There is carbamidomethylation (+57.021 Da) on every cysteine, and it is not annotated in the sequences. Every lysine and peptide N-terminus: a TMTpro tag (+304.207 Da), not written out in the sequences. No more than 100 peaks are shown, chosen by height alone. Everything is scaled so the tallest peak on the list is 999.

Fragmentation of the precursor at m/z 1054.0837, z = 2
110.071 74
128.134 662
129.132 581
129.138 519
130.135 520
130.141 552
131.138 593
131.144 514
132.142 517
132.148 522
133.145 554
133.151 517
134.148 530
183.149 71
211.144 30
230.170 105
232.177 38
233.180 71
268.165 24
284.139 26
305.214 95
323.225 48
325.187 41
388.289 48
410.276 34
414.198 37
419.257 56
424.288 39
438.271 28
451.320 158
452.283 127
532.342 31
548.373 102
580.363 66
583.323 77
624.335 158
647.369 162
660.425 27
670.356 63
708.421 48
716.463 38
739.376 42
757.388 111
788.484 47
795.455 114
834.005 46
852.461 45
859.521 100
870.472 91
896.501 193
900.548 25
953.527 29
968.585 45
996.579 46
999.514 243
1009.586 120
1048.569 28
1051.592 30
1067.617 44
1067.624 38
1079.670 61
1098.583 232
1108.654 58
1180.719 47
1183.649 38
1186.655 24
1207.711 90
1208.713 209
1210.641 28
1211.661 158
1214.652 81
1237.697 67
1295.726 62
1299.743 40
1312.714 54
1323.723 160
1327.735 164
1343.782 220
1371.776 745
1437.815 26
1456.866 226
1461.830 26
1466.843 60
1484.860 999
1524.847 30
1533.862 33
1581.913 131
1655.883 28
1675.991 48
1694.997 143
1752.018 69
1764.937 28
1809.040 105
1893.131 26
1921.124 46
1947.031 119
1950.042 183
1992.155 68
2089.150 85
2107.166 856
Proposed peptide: FMSSIEVITSQEK (high)
Modifications: only the fixed ones | Chemical formula: C81[13C]14H157N17[15N]4O29S | Calculated monoisotopic mass: 2106.1528 Da | Error: +0.0 ppm | Bonds covered: 12 of 12 | Source protein: Sodium/calcium exchanger 1 (Slc8a1, Q01728) | Position in protein: 96-108 | Order taken from the database: none
Peak identities:
128.13 reporter ion
129.13 reporter ion
129.14 reporter ion
130.14 reporter ion
130.14 reporter ion
131.14 reporter ion
131.14 reporter ion
132.14 reporter ion
132.15 reporter ion
133.15 reporter ion
133.15 reporter ion
134.15 reporter ion
305.21 whole tag
424.29 a1
451.32 y1
452.28 b1
580.36 y2
583.32 b2
670.36 b3
708.42 y3
739.38 b4-H2O
757.39 b4
795.46 y4
852.46 b5-H2O
870.47 b5
896.50 y5
999.51 b6
1009.59 y6
1098.58 b7
1108.65 y7
1211.66 b8
1237.70 y8
1312.71 b9
1437.82 y10
1524.85 y11
1655.88 y12
2107.17 prec

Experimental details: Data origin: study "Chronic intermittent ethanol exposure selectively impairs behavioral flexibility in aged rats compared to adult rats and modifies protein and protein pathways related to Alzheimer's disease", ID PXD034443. Sample source (organism): Rattus norvegicus. Experimental condition: material: hippocampus; time: aged (70 weeks old at start); tmt mix: ethanol gavage and water gavage rats; fraction: 10. Proteins were proteolysed with trypsin. Measurements were performed with Q Exactive HF as the instrument.